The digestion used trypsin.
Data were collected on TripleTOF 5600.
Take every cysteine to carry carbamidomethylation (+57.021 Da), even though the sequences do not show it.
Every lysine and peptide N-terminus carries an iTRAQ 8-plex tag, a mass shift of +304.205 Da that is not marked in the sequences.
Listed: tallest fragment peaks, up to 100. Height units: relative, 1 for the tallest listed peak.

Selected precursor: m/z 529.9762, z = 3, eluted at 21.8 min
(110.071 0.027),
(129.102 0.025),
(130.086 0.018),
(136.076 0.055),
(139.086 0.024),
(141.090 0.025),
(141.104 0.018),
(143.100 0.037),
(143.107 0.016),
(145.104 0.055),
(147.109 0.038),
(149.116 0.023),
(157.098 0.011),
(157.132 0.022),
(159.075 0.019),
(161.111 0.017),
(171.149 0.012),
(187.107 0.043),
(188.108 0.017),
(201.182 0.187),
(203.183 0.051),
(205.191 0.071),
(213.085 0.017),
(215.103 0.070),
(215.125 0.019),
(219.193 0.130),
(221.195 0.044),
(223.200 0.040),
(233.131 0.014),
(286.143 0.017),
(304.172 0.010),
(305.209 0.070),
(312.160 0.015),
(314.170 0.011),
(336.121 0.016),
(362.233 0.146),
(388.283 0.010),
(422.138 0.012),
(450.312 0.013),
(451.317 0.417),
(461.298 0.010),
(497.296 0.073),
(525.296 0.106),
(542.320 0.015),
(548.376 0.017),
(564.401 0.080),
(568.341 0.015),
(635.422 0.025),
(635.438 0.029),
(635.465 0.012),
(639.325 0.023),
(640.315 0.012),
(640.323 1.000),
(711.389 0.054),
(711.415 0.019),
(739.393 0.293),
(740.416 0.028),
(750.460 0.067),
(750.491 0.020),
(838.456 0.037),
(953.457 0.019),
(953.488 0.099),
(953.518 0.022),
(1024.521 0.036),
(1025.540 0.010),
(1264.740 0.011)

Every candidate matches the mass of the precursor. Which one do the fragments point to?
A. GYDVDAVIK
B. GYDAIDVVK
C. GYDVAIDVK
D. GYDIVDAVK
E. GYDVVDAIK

Choose E, GYDVVDAIK. Matched b and y ions by option: 7 for A, 4 for B, 5 for C, 4 for D and 11 for E.

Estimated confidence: 99%
Fragment matches:
| m/z | ion |
|---|---|
| 451.317 | y1 |
| 564.401 | y2 |
| 635.438 | y3 |
| 750.460 | y4 |
| 362.233 | b1 |
| 525.296 | b2 |
| 640.323 | b3 |
| 739.393 | b4 |
| 838.456 | b5 |
| 953.488 | b6 |
| 1024.521 | b7 |
| 497.296 | a2 |
| 187.107 | int. DV-CO |
| 215.103 | int. DV |
| 314.170 | int. DVV |
| 136.076 | Y immonium |